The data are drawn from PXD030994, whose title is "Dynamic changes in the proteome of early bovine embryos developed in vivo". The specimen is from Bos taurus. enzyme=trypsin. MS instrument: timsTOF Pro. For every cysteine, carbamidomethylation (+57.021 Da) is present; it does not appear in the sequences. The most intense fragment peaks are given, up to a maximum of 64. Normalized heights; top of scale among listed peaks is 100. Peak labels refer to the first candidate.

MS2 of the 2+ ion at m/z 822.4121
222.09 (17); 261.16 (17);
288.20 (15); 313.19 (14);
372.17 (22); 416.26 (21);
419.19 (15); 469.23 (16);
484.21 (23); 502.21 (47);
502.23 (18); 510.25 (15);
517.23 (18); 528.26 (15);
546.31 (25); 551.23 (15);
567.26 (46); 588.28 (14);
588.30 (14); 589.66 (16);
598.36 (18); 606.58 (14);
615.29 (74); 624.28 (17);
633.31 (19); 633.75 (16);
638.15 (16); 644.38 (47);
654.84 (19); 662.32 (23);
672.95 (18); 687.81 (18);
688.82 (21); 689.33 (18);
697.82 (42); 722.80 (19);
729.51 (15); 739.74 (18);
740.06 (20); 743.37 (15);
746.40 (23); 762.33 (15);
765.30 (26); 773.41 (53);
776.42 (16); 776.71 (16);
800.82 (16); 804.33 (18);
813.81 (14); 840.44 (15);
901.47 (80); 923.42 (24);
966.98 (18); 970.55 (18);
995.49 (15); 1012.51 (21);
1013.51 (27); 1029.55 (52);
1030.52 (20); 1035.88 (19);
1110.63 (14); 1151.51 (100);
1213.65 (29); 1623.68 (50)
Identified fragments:
416.26	y(4)+
644.38	y(6)+ +VE
773.41	y(7)+ +E
901.47	y(8)+ +Q
1029.55	y(9)+ +Q
1213.65	y(11)+ +AL
502.21	b(5)+
615.29	b(6)+ +L
743.37	b(7)+ +Q
1012.51	y(9)-NH3+
484.21	b(5)-H2O+
313.19	internal ALQ
Proposed sequence: SDVEALQQEVEAAVR
Estimated confidence: 99%
Mods: none
Elemental formula: C68H114N20O27
Calculated mass: 1642.8162 Da
Precursor error: -4.0 ppm
Residues whose order the peaks leave open: S1-E4, V10-E11, A12-R15